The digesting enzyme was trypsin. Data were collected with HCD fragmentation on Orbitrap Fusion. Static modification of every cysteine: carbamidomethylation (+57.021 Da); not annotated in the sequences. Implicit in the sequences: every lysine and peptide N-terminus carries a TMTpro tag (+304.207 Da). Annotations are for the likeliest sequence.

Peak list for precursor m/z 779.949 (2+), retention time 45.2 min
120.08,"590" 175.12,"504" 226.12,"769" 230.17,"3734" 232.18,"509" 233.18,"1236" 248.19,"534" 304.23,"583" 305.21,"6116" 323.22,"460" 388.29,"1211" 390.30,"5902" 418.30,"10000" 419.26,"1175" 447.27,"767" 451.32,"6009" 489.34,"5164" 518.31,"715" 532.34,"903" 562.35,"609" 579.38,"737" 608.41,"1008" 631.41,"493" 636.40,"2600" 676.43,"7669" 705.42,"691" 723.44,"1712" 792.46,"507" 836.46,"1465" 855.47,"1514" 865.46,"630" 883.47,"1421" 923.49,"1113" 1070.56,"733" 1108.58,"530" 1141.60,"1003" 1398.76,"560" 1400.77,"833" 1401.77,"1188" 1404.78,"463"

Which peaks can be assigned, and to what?
120.08 → F immonium
226.12 → internal PQ
305.21 → intact tag
390.30 → a1
418.30 → b1
451.32 → y1
489.34 → b2
562.35 → y2-NH3
579.38 → y2
608.41 → a3
636.40 → b3
676.43 → y3
705.42 → b4-H2O
723.44 → b4
836.46 → y4
855.47 → a5
865.46 → b5-H2O
883.47 → b5
923.49 → y5
1070.56 → y6
1108.58 → b7
1141.60 → y7

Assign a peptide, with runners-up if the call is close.
IAFSCPQK
Confidence: 99%

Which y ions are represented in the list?
y1, y2, y3, y4, y5, y6 and y7.